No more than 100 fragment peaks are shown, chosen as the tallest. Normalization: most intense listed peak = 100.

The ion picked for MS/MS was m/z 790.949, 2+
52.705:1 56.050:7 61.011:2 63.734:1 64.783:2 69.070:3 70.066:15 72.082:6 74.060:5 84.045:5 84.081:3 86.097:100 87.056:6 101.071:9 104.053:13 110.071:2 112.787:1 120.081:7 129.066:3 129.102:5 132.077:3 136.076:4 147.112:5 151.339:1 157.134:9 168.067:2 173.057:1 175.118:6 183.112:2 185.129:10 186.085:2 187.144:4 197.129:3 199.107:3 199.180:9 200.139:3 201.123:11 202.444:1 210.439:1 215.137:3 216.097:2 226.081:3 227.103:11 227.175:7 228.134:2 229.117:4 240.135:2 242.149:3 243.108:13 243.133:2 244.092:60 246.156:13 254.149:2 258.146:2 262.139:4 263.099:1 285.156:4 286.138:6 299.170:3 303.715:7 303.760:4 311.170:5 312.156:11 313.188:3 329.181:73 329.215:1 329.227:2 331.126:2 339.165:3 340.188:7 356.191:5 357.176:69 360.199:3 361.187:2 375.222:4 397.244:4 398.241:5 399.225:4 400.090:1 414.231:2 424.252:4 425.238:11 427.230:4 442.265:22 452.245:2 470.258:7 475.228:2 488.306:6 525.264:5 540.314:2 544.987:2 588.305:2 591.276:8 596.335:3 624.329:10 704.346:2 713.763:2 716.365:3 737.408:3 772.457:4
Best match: AGDIIPEIGQVILDK
P(correct): 99%
Chemical formula: C71H121N17O23
Explained intensity: 67%
Bond coverage: 9 of 14
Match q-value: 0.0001
Taxon: Fructobacillus tropaeoli
Fragment assignments:
70.066,immonium P
72.082,immonium V
84.045,immonium E-H2O
84.081,immonium K-NH3
86.097,immonium L/I
101.071,a2+
129.066,b2+
129.102,y1-H2O+
147.112,y1+
173.057,internal GD
186.085,internal GQ
199.107,internal PE-CO
199.180,internal II-CO
200.139,internal QV-CO
201.123,internal DI-CO
215.137,internal EI-CO
216.097,a3+
226.081,b3-H2O+
227.103,internal PE
227.175,internal II
228.134,internal QV
229.117,internal DI
243.133,internal EI
244.092,b3+
262.139,y2+
285.156,internal GQV
286.138,internal GDI
299.170,internal IGQ
329.181,a4+
339.165,b4-H2O+
340.188,internal IPE
357.176,b4+
375.222,y3+
398.241,internal IGQV
399.225,internal GDII
442.265,a5+
452.245,b5-H2O+
470.258,b5+
488.306,y4+
525.264,internal PEIGQ
772.457,y7+
Probably co-isolated: AIQNITSFDNTMIDTITEDAR/3 at m/z 790.38, with y1+ 175.118, b2+ 185.129, y2+ 246.156, b3+ 313.188, b4+ 427.230, b5+ 540.314, y5+ 591.276

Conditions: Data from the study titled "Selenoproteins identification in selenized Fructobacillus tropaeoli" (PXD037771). The analysed material came from Fructobacillus tropaeoli. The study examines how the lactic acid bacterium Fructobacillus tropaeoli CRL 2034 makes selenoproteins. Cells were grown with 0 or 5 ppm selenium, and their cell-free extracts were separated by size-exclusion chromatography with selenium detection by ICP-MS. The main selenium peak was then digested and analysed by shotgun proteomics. Cell-free extract separated by SEC (Superdex 200) with ICP-MS detection of Se; main peak collected, reduced (DTT), alkylated (iodoacetamide), trypsin digested on filter; nanoLC C18 90 min gradient, Q Exactive HF MS/MS. The sample: strain: CRL 2034; material: cell-free extract; medium: MRSf; time: 24 h growth; extract: size-exclusion chromatography selenium peak fraction, trypsin digest. Digestion of the proteins employed trypsin. Fragmentation: HCD; instrument: Q Exactive HF.